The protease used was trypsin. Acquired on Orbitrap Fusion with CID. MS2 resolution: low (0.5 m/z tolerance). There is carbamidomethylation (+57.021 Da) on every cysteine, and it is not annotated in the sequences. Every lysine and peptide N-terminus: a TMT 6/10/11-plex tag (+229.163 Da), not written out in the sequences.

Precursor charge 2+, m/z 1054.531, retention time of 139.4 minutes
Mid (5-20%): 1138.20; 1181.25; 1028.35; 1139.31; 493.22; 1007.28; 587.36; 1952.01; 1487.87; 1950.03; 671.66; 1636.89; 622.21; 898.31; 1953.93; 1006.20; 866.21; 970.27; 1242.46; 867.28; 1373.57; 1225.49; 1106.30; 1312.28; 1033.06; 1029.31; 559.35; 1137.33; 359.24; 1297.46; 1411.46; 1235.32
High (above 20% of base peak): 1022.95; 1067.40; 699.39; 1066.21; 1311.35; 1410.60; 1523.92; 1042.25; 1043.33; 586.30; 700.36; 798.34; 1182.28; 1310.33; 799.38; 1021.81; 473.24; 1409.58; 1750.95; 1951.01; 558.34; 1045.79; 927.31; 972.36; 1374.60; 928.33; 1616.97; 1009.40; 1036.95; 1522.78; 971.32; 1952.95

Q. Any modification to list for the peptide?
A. Negative.

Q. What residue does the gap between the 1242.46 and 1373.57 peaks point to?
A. Observed difference: 131.11. Matching residue: methionine (M). Residue mass: 131.04.

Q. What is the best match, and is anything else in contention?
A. ENLLVEDSLMIECSAR [0.99]

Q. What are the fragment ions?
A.
| m/z | ion |
|---|---|
| 359.24 | b1 |
| 473.24 | b2 |
| 493.22 | y4 |
| 558.34 | a3 |
| 586.30 | b3 |
| 587.36 | b3 isotope |
| 622.21 | y5 |
| 699.39 | b4 |
| 700.36 | b4 isotope |
| 798.34 | b5 |
| 866.21 | y7 |
| 927.31 | b6 |
| 1042.25 | b7 |
| 1066.21 | y9 |
| 1181.25 | y10 |
| 1225.49 | b9-NH3 |
| 1242.46 | b9 |
| 1310.33 | y11 |
| 1373.57 | b10 |
| 1409.58 | y12 |
| 1522.78 | y13 |

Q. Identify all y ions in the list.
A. y4, y5, y7, y9, y10, y11, y12 and y13.

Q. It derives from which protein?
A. Heat shock 70 kDa protein 14 (HSPA14, Q0VDF9), residues 382 to 397.

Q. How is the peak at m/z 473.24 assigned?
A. The identity of the m/z 473.24 peak is b2: the first 2 residues (EN), charge 1+.